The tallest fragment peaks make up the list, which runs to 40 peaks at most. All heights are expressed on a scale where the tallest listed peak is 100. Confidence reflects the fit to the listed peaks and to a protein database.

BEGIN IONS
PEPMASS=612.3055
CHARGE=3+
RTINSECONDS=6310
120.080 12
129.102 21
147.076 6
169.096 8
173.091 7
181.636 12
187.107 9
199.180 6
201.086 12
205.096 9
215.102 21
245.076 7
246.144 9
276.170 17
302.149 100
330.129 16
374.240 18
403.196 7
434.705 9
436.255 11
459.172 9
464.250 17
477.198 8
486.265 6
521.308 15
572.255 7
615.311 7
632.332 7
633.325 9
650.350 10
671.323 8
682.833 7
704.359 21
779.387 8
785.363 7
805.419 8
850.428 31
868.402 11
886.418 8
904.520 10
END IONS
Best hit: VDVDELNTVAEEFKVQ (confidence 99%)
Formula: C80H127N19O30
Error: -2.7 ppm
Intensity explained: 42%
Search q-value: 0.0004
Protein match: Thioredoxin H3 (TRX3, Q42403)
Residues: 64-79
Species: Arabidopsis thaliana
Precursor neutral mass: 1833.895 Da
Specificity: one end was not made by the enzyme
Residues whose order the peaks leave open: V1-D2, V3-L6
Fragment annotation:
- y7, 850.43
- b2, 215.10
- y3, 374.24
- int DVD, 330.13
- y4, 521.31
- Imm-F, 120.08
- b8-H2O, 868.40
- y5, 650.35
- a2, 187.11
- y2, 246.14
- y5-NH3, 633.33
- int DVDE, 459.17
- int AEEF, 477.20
- b6, 671.32
- y6, 779.39
- b8, 886.42
- y5-H2O, 632.33
- b7, 785.36
- y1, 147.08

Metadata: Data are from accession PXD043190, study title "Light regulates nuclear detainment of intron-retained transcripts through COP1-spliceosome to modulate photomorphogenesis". Sample origin: Arabidopsis thaliana. Recorded for this sample: genotype: DCS2 overexpression (YFP tag); treatment: immunoprecipitation bait DCS2 (YFP tag). Protease used: trypsin. MS instrument: Orbitrap Fusion | fragmentation: HCD.